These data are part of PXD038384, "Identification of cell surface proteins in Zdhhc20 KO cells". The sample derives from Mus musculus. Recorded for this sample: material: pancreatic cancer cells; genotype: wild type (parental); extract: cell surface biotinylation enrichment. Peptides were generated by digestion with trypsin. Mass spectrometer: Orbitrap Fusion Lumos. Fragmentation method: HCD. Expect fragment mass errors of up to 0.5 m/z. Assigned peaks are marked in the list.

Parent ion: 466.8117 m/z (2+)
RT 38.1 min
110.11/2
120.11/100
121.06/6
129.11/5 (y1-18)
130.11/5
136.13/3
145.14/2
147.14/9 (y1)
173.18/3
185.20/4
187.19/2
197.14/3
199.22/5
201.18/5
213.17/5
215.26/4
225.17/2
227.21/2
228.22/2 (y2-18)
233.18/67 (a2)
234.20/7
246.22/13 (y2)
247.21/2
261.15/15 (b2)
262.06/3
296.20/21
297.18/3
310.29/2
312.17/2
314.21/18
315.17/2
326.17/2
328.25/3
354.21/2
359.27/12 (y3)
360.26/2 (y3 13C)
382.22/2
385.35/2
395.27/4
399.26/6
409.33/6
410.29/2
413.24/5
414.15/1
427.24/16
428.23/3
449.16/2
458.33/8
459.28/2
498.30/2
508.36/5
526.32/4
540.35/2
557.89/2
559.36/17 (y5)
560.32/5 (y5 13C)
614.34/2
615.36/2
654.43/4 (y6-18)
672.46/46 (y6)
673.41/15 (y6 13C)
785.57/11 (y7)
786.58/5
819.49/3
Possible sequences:
1. FLLTVLVK - confident, 99%
Mods: none
Calculated mass: 931.6106 Da
Mass error: -1.9 ppm
Explained intensity: 43%
Bonds covered: 6 of 7
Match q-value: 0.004
Measured neutral mass: 931.609 Da
Order taken from the database: T4-V5